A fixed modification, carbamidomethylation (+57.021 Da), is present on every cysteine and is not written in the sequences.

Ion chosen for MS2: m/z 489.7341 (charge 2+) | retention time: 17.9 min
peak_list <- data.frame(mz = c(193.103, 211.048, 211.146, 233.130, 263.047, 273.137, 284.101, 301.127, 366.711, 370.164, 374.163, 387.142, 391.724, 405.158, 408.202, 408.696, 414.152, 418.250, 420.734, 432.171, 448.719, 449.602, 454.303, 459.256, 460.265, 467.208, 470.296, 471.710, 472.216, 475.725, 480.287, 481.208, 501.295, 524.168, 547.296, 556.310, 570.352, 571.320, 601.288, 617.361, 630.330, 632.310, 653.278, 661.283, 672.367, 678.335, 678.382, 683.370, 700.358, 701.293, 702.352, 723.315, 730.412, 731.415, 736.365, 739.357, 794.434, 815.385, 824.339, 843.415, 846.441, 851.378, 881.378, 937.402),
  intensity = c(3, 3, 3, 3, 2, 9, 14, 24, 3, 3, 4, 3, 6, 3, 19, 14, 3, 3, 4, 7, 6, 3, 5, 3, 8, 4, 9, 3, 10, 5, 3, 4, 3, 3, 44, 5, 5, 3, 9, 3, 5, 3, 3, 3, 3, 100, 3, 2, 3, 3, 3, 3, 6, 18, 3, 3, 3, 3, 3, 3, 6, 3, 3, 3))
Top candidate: YHMQMLR (low, 60%) or none of these (low, 40%)
Peak labels:
mz,ion
547.296,y(4)
678.335,y(5)
815.385,y(6)
408.202,y(6)²⁺
301.127,b(2)
432.171,b(3)
414.152,b(3)-H2O
273.137,a(2)

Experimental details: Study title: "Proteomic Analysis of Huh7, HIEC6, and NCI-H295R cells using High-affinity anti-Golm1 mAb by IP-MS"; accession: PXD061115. Sample: Homo sapiens. Experimental condition: strain: NCI-H295R; treatment: control IgG pull-down; extract: immunoprecipitation. Digest: trypsin. The mass spectrometer used for acquisition was Bruker Daltonics timsTOF series.